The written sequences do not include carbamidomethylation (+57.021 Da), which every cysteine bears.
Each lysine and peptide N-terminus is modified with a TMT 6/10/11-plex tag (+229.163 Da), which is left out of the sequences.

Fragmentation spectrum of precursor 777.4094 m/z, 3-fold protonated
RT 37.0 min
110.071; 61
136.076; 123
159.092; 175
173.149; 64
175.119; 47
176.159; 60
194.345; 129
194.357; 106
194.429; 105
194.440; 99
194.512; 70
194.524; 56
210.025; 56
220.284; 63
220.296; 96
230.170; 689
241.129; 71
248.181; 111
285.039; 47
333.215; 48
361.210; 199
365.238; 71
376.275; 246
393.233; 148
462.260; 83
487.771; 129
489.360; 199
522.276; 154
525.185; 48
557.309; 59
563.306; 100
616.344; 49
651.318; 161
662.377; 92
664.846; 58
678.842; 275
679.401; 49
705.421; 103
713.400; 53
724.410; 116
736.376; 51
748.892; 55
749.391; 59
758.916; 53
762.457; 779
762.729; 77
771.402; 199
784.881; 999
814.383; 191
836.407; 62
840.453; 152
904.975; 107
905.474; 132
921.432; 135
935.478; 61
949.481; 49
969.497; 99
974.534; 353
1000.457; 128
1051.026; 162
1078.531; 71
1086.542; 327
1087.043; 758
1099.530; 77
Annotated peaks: y1+ +K at 376.28; y2+ +L at 489.36; y5+ +GSE at 762.46; y7+ +PD at 974.53; y7++ at 487.77; y9++ +TR at 616.34; y11++ +WV at 758.92; y12++ +Y at 840.45; y13++ +E at 904.98; y14++ +E at 969.50; b1+ +Y at 393.23; b2+ +E at 522.28; b3+ +E at 651.32; b4+ +Y at 814.38; b5+ +W at 1000.46; b6+ +V at 1099.53; b8++ +TR at 678.84; b10++ +PD at 784.88; b13++ +GSE at 921.43; y8-NH3++ at 557.31; a1+ at 365.24; prec-H2O+++ at 771.40; imm(Y) at 136.08; imm(W) at 159.09; intact tag at 230.17; y13++ 13C at 905.47
First choice: YEEYWVTRPDGSELK, firm
Calculated mass: 2329.1996 Da
Precursor mass error: +2.9 ppm
Bonds covered: 10 of 14
Order not shown by the fragments: T7-R8, P9-D10, G11-E13

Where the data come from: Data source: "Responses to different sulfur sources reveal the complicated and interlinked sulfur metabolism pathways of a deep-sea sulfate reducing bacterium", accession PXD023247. The sample is from Oceanidesulfovibrio marinus. Recorded for this sample: run type: fraction series; strain: CS1; material: cells. The enzyme used for digestion was trypsin. Fragmentation by HCD; spectra measured on Q Exactive Plus.